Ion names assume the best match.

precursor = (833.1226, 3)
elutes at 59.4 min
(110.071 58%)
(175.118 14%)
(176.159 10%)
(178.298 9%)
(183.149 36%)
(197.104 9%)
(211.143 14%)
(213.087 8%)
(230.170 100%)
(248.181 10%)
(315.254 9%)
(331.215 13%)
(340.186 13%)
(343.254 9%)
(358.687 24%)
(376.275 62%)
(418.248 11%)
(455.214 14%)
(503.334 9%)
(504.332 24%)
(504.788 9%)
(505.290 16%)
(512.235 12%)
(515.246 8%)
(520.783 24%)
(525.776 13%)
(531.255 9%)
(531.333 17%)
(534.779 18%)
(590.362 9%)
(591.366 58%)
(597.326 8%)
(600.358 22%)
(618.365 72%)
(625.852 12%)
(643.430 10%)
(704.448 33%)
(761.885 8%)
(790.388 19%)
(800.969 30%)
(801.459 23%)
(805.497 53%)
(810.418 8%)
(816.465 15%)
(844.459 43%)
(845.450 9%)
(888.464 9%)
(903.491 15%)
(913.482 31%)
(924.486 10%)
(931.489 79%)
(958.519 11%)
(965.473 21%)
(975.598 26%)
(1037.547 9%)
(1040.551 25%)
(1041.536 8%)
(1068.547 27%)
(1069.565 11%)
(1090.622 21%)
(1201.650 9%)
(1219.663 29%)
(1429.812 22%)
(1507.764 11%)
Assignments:
y1: 376.275
y2: 504.332
y3: 591.366
y4: 704.448
y5: 805.497
y7: 975.598
y8: 1090.622
y9: 1219.663
y11: 1429.812
y17(2+): 1040.551
b1: 331.215
b2: 418.248
b3: 531.333
b4: 618.365
b6: 844.459
b7: 931.489
b8: 1068.547
b8(2+): 534.779
b12(2+): 761.885
b13(2+): 790.388
y9-18: 1201.650
b4-18: 600.358
b7-18: 913.482
b8-18(2+): 525.776
a3: 503.334
a6: 816.465
a7: 903.491
int(PI-28): 183.149
int(PI): 211.143
int(PIE): 340.186
int(PIED): 455.214
int(PIEDG): 512.235
immonium H: 110.071
intact tag: 230.170
Putative IDs:
* [TMT6plex]-TSLSPESHPIEDGITLSQK[TMT6plex], probability 99%
Mods: a TMT 6/10/11-plex tag on the N-terminus and a TMT 6/10/11-plex tag on K19
Chemical formula: C103[13C]8H183N25[15N]2O37
Calculated mass: 2496.3477 Da
Mass error: -0.7 ppm
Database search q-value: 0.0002
From protein: PWWP domain-containing DNA repair factor 3A (Pwwp3a, Q6DID5)
Precursor neutral mass: 2496.346 Da

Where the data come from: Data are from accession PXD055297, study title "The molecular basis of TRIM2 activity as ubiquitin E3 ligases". The study covers Homo sapiens and Mus musculus. Conditions of this sample: method: TMT isobaric labelling, high pH reversed-phase fractionation, nanoLC-MS/MS DDA; fraction: fraction 10. Digestion enzyme: trypsin. Fragmentation was carried out by HCD.